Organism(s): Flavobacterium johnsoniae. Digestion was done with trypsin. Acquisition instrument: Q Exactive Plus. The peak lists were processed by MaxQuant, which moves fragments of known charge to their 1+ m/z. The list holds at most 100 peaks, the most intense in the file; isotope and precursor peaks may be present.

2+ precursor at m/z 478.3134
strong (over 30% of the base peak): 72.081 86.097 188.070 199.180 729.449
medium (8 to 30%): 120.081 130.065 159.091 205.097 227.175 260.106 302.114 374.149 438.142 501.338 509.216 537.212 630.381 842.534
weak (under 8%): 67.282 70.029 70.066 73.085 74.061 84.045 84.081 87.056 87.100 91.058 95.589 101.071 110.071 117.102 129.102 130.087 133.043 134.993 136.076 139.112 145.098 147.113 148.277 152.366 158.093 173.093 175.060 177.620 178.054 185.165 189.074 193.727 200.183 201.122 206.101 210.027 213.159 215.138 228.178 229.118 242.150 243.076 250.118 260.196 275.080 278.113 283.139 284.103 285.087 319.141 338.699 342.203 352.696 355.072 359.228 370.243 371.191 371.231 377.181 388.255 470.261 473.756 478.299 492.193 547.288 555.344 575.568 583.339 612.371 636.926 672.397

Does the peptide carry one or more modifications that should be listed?
No modification to report.

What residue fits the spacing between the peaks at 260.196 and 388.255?
The spacing comes out at 128.059. That corresponds to glutamine (Q), residue mass 128.059.

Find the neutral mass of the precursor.
Subtract 1.00728 from the m/z and multiply the result by 2: 954.612 Da.

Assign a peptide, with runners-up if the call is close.
#1 LLVELQLK 99%

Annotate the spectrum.
147.11 (y1 +K); 260.20 (y2 +L); 388.26 (y3 +Q); 501.34 (y4 +L); 630.38 (y5 +E); 729.45 (y6 +V); 842.53 (y7 +L); 227.18 (b2 +LL); 129.10 (y1-H2O); 130.09 (y1-NH3); 370.24 (y3-H2O); 371.23 (y3-NH3); 612.37 (y5-H2O); 199.18 (a2); 185.17 (internal LV-CO); 201.12 (internal VE-CO); 213.16 (internal LV); 229.12 (internal VE); 242.15 (internal LQ); 342.20 (internal LVE); 371.19 (internal ELQ); 470.26 (internal VELQ); 72.08 (imm. V); 84.05 (imm. E-H2O); 84.08 (imm. K-NH3); 86.10 (imm. L/I); 101.07 (imm. Q); 73.09 (imm. V isotope); 87.10 (imm. L/I isotope); 200.18 (a2 isotope); 228.18 (b2 isotope)